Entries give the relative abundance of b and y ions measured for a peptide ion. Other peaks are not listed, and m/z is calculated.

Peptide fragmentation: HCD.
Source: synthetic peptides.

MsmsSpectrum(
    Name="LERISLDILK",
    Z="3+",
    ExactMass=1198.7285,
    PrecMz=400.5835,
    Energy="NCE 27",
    Mz=[147.113, 187.144, 200.121, 243.134, 244.658, 256.663, 260.197, 300.179, 301.200, 373.281, 399.235, 414.235, 479.308, 488.308, 512.319, 543.830, 599.351, 601.392, 688.424, 712.435, 801.508, 827.462, 940.546],
    h=[0.20, 0.01, 0.01, 0.02, 0.01, 0.01, 0.17, 0.04, 0.01, 0.11, 0.07, 0.04, 0.22, 0.20, 0.04, 1.00, 0.18, 0.08, 0.05, 0.02, 0.01, 0.24, 0.13],
    ann=["y(1)", "y(3)²⁺", "b(3)²⁺", "b(2)", "y(4)²⁺", "b(4)²⁺", "y(2)", "b(5)²⁺", "y(5)²⁺", "y(3)", "b(3)", "b(7)²⁺", "y(8)²⁺", "y(4)", "b(4)", "y(9)²⁺", "b(5)", "y(5)", "y(6)", "b(6)", "y(7)", "b(7)", "b(8)"]
)

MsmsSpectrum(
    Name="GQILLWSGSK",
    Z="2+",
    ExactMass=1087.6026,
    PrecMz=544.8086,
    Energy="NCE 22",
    Mz=[147.113, 186.087, 234.145, 291.166, 299.171, 339.184, 378.198, 395.727, 412.255, 452.269, 516.298, 525.340, 564.278, 677.362, 711.419, 790.446, 798.451, 855.472, 903.530, 942.504],
    h=[0.02, 1.00, 0.02, 0.06, 0.53, 0.01, 0.14, 0.01, 0.20, 0.11, 0.01, 0.12, 0.41, 0.55, 0.04, 0.83, 0.02, 0.01, 0.59, 0.01],
    ann=["y(1)", "b(2)", "y(2)", "y(3)", "b(3)", "y(6)²⁺", "y(4)", "y(7)²⁺", "b(4)", "y(8)²⁺", "y(9)²⁺", "b(5)", "y(5)", "y(6)", "b(6)", "y(7)", "b(7)", "b(8)", "y(8)", "b(9)"]
)

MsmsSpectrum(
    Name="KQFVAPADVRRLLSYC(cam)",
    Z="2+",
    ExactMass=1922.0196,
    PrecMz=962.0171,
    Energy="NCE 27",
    Mz=[179.048, 257.161, 404.229, 503.298, 533.795, 574.335, 634.865, 675.353, 691.407, 710.872, 747.949, 760.406, 811.413, 833.940, 857.452, 872.996, 897.970, 1066.583, 1349.699, 1420.737],
    h=[0.20, 0.05, 0.06, 0.12, 0.08, 0.29, 0.09, 0.08, 0.08, 0.10, 0.19, 0.05, 0.08, 0.15, 1.00, 0.46, 0.12, 0.80, 0.10, 0.05],
    ann=["y(1)", "b(2)", "b(3)", "b(4)", "y(8)²⁺", "b(5)", "b(11)²⁺", "y(11)²⁺", "b(12)²⁺", "y(12)²⁺", "b(13)²⁺", "y(13)²⁺", "y(6)", "y(14)²⁺", "b(8)", "b(15)²⁺", "y(15)²⁺", "y(8)", "y(11)", "y(12)"]
)

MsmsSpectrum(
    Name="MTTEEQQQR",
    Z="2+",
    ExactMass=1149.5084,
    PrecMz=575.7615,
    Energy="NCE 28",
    Mz=[175.119, 233.095, 459.717, 559.295, 688.337, 817.380, 918.428, 976.404, 1019.475],
    h=[1.00, 0.18, 0.14, 0.15, 0.43, 0.42, 0.58, 0.43, 0.18],
    ann=["y(1)", "b(2)", "y(7)²⁺", "y(4)", "y(5)", "y(6)", "y(7)", "b(8)", "y(8)"]
)

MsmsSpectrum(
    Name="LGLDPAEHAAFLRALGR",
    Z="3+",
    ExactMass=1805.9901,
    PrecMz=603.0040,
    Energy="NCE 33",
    Mz=[171.113, 175.119, 232.140, 284.197, 399.224, 416.262, 416.761, 452.280, 487.798, 496.277, 556.328, 567.314, 618.325, 620.849, 656.368, 696.375, 704.894, 762.408, 818.950, 847.460],
    h=[0.13, 0.04, 0.01, 0.04, 0.13, 0.01, 0.01, 0.02, 0.04, 0.01, 0.14, 0.01, 0.01, 0.11, 0.11, 0.06, 1.00, 0.20, 0.05, 0.13],
    ann=["b(2)", "y(1)", "y(2)", "b(3)", "b(4)", "y(4)", "y(7)²⁺", "y(8)²⁺", "y(9)²⁺", "b(5)", "y(10)²⁺", "b(6)", "b(12)²⁺", "y(11)²⁺", "y(12)²⁺", "b(13)²⁺", "y(13)²⁺", "y(14)²⁺", "y(15)²⁺", "y(16)²⁺"]
)